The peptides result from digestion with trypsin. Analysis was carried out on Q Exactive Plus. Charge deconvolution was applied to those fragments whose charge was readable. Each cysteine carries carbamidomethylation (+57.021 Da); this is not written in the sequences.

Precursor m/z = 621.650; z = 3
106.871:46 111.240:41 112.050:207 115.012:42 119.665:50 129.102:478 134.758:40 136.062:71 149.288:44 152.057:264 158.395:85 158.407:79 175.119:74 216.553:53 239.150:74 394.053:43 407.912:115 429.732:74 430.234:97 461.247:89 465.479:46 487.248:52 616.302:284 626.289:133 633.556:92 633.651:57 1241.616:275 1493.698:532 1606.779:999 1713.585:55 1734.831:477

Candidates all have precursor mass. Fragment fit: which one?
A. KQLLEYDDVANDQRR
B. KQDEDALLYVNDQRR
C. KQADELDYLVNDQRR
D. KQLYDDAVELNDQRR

Answer: A
Matched b and y ions: 7 for A, 3 for B, 3 for C and 4 for D.

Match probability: 99%
Peak assignments: 175.119: y1, 239.150: b2-H2O, 429.732: y7^2, 487.248: y8^2, 626.289: y10^2, 1493.698: y12, 1606.779: y13, 1734.831: y14